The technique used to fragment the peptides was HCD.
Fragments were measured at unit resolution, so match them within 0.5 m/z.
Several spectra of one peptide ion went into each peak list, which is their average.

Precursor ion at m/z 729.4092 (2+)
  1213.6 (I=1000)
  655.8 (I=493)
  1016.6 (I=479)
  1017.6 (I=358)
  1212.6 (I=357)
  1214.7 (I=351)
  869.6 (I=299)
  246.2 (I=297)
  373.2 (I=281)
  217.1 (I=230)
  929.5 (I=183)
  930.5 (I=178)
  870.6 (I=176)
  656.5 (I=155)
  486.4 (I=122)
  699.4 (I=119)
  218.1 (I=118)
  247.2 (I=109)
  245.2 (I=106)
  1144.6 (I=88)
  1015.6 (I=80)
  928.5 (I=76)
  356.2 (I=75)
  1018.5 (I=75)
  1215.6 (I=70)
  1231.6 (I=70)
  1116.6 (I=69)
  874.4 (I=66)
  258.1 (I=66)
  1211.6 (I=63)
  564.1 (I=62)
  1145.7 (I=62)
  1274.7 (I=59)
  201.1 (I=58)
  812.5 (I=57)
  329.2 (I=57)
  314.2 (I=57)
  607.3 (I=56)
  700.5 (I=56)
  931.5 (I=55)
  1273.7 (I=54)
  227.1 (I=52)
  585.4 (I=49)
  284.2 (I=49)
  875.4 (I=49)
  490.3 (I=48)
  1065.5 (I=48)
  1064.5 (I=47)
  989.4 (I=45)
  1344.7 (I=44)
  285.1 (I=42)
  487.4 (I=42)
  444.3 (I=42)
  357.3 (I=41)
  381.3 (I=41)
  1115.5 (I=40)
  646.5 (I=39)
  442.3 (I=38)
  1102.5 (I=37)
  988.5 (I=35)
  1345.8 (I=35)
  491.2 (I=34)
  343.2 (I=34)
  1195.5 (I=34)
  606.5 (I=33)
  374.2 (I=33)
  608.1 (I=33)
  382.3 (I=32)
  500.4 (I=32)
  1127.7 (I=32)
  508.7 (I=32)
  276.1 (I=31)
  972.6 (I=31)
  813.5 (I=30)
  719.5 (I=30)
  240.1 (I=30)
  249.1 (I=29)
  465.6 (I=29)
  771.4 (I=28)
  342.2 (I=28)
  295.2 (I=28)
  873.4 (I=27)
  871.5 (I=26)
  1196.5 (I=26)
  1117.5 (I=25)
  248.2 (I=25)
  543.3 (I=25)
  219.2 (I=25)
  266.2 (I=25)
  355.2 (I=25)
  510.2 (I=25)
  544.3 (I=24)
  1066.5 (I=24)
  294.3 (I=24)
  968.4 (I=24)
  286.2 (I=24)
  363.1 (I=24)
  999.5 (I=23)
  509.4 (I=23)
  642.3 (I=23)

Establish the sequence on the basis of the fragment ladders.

Neutral mass 1456.804 Da (precursor m/z 729.4092, 2+).

Beginning at water plus a proton (19.018), read the y ions from the C-terminus:
y2 276.1: +257.1 = a gap (could be A + W, or E + K/Q, or R + T, in either order)
y3 373.2: +97.1 = P
y4 486.4: +113.2 = L/I
y5 585.4: +99.0 = V
y6 699.4: +114.0 = N
y7 812.5: +113.1 = L/I
y8 869.6: +57.1 = G
y9 1016.6: +147.0 = F
y10 1144.6: +128.0 = K/Q
y11 1273.7: +129.1 = E
y12 1344.7: +71.0 = A
Final y -> MH+: 113.1 = L/I

Series: b; read from: N-terminus; start: a proton (1.007):
b? 314.2: +313.2 = an unresolved gap
b? 442.3: +128.1 = K/Q
b? 873.4: +431.1 = an unresolved gap
b? 972.6: +99.2 = V

Sequence with mass gaps: LAE(K/Q)FGLNVLP{257.1}. L stands for leucine or isoleucine, which have the same mass.

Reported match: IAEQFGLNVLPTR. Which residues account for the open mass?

Gap 257.1 -> TR (257.149)
Its calculated mass is 1456.804 Da, and the precursor gives 1456.804.

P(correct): 99%
Assigned peaks: {"y(2)": 276.1, "b(3)": 314.2, "y(3)-H2O": 355.2, "y(3)-NH3": 356.2, "y(3)": 373.2, "y(3) isotope": 374.2, "b(4)": 442.3, "y(4)": 486.4, "y(4) isotope": 487.4, "y(5)": 585.4, "y(6)": 699.4, "y(6) isotope": 700.5, "y(7)": 812.5, "y(7) isotope": 813.5, "y(8)": 869.6, "y(8) isotope": 870.6, "b(8)": 873.4, "b(9)": 972.6, "y(9)": 1016.6, "y(9) isotope": 1017.6, "y(10)-NH3": 1127.7, "y(10)": 1144.6, "y(10) isotope": 1145.7, "y(11)": 1273.7, "y(12)": 1344.7, "y(12) isotope": 1345.8}